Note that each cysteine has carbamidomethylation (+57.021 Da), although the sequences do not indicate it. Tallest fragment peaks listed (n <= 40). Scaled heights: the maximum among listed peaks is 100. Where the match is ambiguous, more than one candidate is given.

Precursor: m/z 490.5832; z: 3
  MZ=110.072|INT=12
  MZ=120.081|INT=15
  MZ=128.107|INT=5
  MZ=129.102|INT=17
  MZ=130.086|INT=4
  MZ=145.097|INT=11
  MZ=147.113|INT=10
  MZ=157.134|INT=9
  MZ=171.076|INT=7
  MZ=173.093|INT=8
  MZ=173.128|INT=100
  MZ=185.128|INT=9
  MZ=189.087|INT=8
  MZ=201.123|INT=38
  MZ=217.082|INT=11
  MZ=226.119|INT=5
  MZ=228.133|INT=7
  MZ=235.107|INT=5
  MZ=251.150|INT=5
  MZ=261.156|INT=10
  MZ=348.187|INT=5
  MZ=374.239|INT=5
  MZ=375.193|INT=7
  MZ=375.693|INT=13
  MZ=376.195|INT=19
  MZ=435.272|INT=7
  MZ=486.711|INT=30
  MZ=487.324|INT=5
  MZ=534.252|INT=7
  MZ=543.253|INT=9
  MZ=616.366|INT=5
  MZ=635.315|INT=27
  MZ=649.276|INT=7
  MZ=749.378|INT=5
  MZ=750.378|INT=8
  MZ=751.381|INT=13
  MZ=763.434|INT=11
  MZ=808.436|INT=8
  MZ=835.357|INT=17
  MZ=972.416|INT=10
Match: SIALIHWDGESNK (prob. 99%)
Explained intensity: 68%
Bond coverage: 9 of 12
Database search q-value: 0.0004
From protein: Regucalcin (PSYICH_LOCUS8466, A0A9P0CXQ7)
Organism: Psylliodes chrysocephalus
Fragment assignments:
  MZ=110.072|INT=12 [Imm-H]
  MZ=120.081|INT=15 [n/a]
  MZ=128.107|INT=5 [n/a]
  MZ=129.102|INT=17 [y1-H2O]
  MZ=130.086|INT=4 [y1-NH3]
  MZ=145.097|INT=11 [n/a]
  MZ=147.113|INT=10 [y1]
  MZ=157.134|INT=9 [int(IA-CO)]
  MZ=171.076|INT=7 [n/a]
  MZ=173.093|INT=8 [n/a]
  MZ=173.128|INT=100 [a2]
  MZ=185.128|INT=9 [int(IA)]
  MZ=189.087|INT=8 [int(ES-CO)]
  MZ=201.123|INT=38 [b2]
  MZ=217.082|INT=11 [int(ES)]
  MZ=226.119|INT=5 [n/a]
  MZ=228.133|INT=7 [n/a]
  MZ=235.107|INT=5 [n/a]
  MZ=251.150|INT=5 [int(IH)]
  MZ=261.156|INT=10 [y2]
  MZ=348.187|INT=5 [y3]
  MZ=374.239|INT=5 [n/a]
  MZ=375.193|INT=7 [n/a]
  MZ=375.693|INT=13 [n/a]
  MZ=376.195|INT=19 [n/a]
  MZ=435.272|INT=7 [int(ALIH)]
  MZ=486.711|INT=30 [y8^2]
  MZ=487.324|INT=5 [n/a]
  MZ=534.252|INT=7 [y5]
  MZ=543.253|INT=9 [y9^2]
  MZ=616.366|INT=5 [n/a]
  MZ=635.315|INT=27 [y11^2]
  MZ=649.276|INT=7 [y6]
  MZ=749.378|INT=5 [n/a]
  MZ=750.378|INT=8 [n/a]
  MZ=751.381|INT=13 [n/a]
  MZ=763.434|INT=11 [n/a]
  MZ=808.436|INT=8 [n/a]
  MZ=835.357|INT=17 [y7]
  MZ=972.416|INT=10 [y8]

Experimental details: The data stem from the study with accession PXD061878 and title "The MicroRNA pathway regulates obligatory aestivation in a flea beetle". In terms of species, the sample is from Psylliodes chrysocephalus. The sample: material: whole body, adult females (pool of 4). Proteolysis: trypsin. Precursors were fragmented using HCD; instrument: Q Exactive.